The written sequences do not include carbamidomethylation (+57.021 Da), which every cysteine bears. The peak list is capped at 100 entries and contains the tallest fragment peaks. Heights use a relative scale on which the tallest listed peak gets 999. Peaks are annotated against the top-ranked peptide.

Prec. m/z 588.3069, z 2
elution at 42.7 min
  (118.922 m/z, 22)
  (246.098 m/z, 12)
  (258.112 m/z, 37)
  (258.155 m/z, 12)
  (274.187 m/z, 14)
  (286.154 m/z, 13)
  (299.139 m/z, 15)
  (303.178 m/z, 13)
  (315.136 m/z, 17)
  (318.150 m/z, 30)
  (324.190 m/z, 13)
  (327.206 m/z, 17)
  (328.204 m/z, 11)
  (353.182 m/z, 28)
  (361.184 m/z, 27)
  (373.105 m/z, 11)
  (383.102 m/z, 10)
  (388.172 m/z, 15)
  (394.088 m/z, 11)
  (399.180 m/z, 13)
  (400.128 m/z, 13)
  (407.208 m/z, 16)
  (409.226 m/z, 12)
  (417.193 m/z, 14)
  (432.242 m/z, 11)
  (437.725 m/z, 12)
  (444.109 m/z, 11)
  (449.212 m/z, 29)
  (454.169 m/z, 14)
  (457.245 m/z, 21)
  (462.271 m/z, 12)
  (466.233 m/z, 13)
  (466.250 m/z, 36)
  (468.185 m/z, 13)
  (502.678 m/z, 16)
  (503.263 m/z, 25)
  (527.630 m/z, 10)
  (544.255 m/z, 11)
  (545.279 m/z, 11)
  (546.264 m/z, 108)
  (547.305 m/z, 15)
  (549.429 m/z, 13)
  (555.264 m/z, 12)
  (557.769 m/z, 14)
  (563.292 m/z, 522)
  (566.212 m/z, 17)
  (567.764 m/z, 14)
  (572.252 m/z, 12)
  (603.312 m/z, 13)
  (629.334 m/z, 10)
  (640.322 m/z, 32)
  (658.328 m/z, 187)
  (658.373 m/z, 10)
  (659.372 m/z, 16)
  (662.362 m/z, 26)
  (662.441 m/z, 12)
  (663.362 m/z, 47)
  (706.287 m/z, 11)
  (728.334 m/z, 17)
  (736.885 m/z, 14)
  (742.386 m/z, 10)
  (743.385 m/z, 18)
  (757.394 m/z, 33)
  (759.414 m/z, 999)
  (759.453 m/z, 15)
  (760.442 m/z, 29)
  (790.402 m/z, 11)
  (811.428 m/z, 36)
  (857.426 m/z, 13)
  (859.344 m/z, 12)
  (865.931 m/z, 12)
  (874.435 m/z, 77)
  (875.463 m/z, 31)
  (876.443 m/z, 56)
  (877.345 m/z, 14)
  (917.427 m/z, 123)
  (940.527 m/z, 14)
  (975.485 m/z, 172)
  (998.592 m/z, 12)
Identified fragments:
303.178 y3
466.233 y4
563.292 y5
662.362 y6
759.414 y7
874.435 y8
437.725 y8(2+)
975.485 y9
417.193 b4
286.154 y3-NH3
449.212 y4-NH3
546.264 y5-NH3
742.386 y7-NH3
857.426 y8-NH3
399.180 b4-H2O
457.245 internal PVPY
Potential peptides:
* SLTDPVPYGAR [high]
Modified residues: none
Chemical formula: C52H82N14O17
Theoretical neutral mass: 1174.5982 Da
Mass error: +0.9 ppm
Backbone bonds with an ion: 7 of 10
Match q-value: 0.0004
Neutral mass: 1174.599 Da

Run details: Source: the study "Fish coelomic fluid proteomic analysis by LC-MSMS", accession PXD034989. Proteins were proteolysed with trypsin. The mass spectrometer used for acquisition was timsTOF Pro.